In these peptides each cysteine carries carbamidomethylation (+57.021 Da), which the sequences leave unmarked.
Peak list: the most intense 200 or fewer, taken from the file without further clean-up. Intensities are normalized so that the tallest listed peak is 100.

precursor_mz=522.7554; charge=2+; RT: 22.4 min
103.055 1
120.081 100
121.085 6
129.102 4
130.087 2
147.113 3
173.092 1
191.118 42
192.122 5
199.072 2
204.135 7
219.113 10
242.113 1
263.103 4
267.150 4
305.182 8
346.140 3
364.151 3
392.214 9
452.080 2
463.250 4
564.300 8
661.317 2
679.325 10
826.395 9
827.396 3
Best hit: AFFDTASTGK, 99%
PTMs: none
Mass error: +3.7 ppm
Matched intensity: 96%
Backbone bonds with an ion: 8 of 9
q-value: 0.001
From protein: Fibrinogen alpha chain (FGA, P02671)
Position in protein: 518-527
Species: Homo sapiens
Measured neutral mass: 1043.496 Da
Specificity: one end was not made by the enzyme
Residues the ladder does not order: A1-F2
Matched peaks: y1 147.11, y2 204.14, y3 305.18, y4 392.21, y5 463.25, y6 564.30, y7 679.33, y8 826.40, b2 219.11, y1-H2O 129.10, y1-NH3 130.09, y7-H2O 661.32, a2 191.12, int. TA 173.09, int. FD 263.10, int. FDT-H2O 346.14, int. FDT 364.15, immonium F 120.08, immonium F isotope 121.09, a2 isotope 192.12, y8 isotope 827.40

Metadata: The sample under study is from Homo sapiens. The enzyme used for digestion was trypsin. The instrument used was Q Exactive.